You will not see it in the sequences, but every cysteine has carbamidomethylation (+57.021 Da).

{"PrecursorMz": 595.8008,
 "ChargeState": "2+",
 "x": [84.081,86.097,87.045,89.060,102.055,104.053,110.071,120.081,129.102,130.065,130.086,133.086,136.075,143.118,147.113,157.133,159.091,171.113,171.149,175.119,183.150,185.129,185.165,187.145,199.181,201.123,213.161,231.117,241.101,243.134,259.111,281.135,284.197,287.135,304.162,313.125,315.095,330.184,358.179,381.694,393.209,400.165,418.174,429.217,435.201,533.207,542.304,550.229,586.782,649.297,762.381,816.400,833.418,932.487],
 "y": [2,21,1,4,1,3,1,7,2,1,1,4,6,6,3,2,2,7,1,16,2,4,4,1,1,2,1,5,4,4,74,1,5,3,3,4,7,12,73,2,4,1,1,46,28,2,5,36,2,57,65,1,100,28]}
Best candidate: (fo)-MVVALVDMER
How sure: 90%
Chemical formula: C50H87N13O16S2
Precursor error: +3.0 ppm
Intensity explained: 90%
Bonds covered: 8 of 9
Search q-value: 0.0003
Stretches of unproven order: M1-V2
Peak labels: 86.10 [imm. L/I], 102.06 [imm. E], 104.05 [imm. M], 143.12 [int VA-28], 157.13 [int AL-28], 171.11 [int VA], 175.12 [y1], 185.13 [int AL], 185.17 [int LV-28], 213.16 [int LV], 231.12 [a2], 241.10 [b2-18], 259.11 [b2], 284.20 [int VAL], 287.14 [y2-17], 304.16 [y2], 330.18 [a3], 358.18 [b3], 381.69 [y6^2], 418.17 [y3-17], 429.22 [b4], 435.20 [y3], 533.21 [y4-17], 542.30 [b5], 550.23 [y4], 649.30 [y5], 762.38 [y6], 833.42 [y7], 932.49 [y8]

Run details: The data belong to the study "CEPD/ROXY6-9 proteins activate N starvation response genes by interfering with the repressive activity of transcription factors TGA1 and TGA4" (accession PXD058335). Organism(s): Arabidopsis thaliana. The peptides come from proteins digested with trypsin. The mass spectrometer was Q Exactive HF. Charge deconvolution was applied to those fragments whose charge was readable.